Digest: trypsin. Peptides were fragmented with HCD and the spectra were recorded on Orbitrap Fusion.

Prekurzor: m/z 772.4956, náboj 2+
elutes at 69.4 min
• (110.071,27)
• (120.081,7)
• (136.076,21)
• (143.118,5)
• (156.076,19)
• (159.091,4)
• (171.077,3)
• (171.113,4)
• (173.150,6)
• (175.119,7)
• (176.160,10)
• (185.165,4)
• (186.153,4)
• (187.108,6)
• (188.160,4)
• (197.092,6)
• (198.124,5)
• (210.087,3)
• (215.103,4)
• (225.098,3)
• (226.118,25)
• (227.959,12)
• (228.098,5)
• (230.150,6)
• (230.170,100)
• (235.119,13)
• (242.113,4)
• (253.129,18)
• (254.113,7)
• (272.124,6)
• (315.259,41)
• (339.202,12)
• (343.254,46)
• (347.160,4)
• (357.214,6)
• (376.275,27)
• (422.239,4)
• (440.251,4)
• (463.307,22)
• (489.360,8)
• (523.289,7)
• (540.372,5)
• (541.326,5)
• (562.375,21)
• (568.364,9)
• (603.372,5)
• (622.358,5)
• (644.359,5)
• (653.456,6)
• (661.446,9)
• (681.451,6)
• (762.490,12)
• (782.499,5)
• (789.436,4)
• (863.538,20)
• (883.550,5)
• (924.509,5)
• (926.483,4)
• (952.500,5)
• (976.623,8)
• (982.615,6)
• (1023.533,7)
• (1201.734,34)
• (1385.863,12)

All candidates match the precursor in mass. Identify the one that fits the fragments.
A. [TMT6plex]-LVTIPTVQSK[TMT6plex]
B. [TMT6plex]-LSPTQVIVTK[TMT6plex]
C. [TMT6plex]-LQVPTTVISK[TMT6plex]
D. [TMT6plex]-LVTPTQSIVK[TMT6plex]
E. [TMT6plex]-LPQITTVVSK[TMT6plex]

Answer E: [TMT6plex]-LPQITTVVSK[TMT6plex]. Totals of matched b and y ions: 4 for A, 3 for B, 4 for C, 3 for D and 14 for E.

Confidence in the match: confident, 99%
Assignments: whole tag = 230.17, a1+ = 315.26, int PQI = 339.20, b1+ = 343.25, y1+ = 376.28, int PQIT = 440.25, y2+ = 463.31, a3+ = 540.37, y3+ = 562.38, b3+ = 568.36, a4+ = 653.46, y4+ = 661.45, b4+ = 681.45, y5+ = 762.49, b5+ = 782.50, y6+ = 863.54, b6+ = 883.55, y7+ = 976.62, b7+ = 982.62, y9+ = 1201.73